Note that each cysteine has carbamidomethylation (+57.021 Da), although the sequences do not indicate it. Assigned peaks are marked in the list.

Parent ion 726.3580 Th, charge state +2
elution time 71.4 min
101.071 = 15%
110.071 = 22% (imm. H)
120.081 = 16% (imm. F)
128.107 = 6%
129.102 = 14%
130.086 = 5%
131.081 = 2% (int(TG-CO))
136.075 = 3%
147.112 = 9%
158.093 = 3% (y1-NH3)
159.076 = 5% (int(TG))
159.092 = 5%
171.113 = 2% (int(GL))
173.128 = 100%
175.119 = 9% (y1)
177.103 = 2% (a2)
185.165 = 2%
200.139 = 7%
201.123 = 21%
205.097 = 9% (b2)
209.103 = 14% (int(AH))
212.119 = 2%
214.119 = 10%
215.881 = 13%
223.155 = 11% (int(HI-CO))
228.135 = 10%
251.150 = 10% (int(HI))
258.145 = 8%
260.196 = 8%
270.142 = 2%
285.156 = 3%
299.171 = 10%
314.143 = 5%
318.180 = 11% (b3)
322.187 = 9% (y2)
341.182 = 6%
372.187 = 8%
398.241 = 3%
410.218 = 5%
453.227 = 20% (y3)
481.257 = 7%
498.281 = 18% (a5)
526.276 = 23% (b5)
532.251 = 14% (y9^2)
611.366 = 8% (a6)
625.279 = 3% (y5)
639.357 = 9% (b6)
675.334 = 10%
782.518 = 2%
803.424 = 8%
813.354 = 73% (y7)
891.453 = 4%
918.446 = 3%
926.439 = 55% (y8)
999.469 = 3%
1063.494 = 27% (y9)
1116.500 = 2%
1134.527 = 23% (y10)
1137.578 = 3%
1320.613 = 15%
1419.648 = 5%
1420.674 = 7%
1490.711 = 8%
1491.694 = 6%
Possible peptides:
  FGLAHISTGDMFR, probability 99%
Modifications: none; Monoisotopic mass: 1450.7027 Da; Precursor error: -0.9 ppm; Intensity explained: 52%; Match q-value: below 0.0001; From protein: Adenylate kinase (adk, Q8DS33); Location: 24-36
Probably mixed in: TVSAVNIAVWSEDKGQDDLK [z=3] - y1 147.112, b2 201.123, y2 260.196, y6 675.334, y7 803.424, y8 918.446, y13 1490.711

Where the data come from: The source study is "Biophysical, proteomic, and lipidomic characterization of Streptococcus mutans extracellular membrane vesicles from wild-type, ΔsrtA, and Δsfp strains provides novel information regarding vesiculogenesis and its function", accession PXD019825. In terms of species, the sample is from Streptococcus mutans serotype C. Sample details: material: cytoplasmic membrane; medium: Terleckyj defined medium; genotype: srtA deletion. The peptides come from proteins digested with trypsin. MS/MS acquired on Q Exactive HF.